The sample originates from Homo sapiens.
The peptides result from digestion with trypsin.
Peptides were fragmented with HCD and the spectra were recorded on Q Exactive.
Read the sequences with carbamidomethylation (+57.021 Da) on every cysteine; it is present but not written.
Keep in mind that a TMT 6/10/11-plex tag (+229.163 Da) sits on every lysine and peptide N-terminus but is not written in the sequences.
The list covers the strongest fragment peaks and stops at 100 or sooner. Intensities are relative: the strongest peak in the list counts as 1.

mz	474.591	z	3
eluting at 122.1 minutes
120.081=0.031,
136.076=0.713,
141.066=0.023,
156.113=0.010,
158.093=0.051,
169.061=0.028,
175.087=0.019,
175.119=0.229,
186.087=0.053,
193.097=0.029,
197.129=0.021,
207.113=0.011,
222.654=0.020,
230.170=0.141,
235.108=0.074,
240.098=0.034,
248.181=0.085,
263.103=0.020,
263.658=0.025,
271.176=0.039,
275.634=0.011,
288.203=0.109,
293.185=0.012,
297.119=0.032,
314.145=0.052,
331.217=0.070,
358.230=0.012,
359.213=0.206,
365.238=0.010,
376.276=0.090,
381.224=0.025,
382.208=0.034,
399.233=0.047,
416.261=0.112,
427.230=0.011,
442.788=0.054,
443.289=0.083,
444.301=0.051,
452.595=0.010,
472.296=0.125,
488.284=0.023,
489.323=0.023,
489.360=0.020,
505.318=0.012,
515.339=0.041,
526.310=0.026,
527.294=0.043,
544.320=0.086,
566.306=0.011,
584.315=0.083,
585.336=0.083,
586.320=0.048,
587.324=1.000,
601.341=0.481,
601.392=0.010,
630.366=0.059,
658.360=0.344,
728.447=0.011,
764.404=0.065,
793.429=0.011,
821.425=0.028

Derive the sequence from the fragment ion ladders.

A neutral mass of 1420.751 Da follows from the precursor at m/z 474.591 with charge 3+.

Reading the y ions from the C-terminus, with water plus a proton (19.018) as the start:
y1 175.119: +156.101 = R
y2 288.203: +113.084 = L/I
y3 416.261: +128.058 = Q
y4 544.320: +128.059 = Q
y5 601.341: +57.021 = G
y6 764.404: +163.063 = Y
From the last y ion to the whole peptide (MH+): 657.35 = a gap, left open

b series | from N-terminus | start H+ (1.007):
b1 359.213: +358.206 = E with the terminal +229.16
b2 472.296: +113.083 = L/I
b3 587.324: +115.028 = D
b4 658.360: +71.036 = A
b5 821.425: +163.065 = Y

EIDAYGQQLR is the matched peptide, and its calculated mass is 1420.751 Da. The masses do not tell L from I, so that choice is not read from the ladders.

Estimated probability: 99%
Identified fragments: immonium Y (136.08) | y1-NH3 (158.09) | y1 (175.12) | int. GQ (186.09) | int. AY-CO (207.11) | intact tag (230.17) | int. AY (235.11) | y2-NH3 (271.18) | y2 (288.20) | int. GQQ (314.15) | a1 (331.22) | b1 (359.21) | y3-NH3 (399.23) | y3 (416.26) | int. GQQL (427.23) | a2 (444.30) | b2 (472.30) | y4-H2O (526.31) | y4-NH3 (527.29) | y4 (544.32) | y5-NH3 (584.32) | b3 (587.32) | y5 (601.34) | a4 (630.37) | b4 (658.36) | y6 (764.40) | a5 (793.43) | b5 (821.43)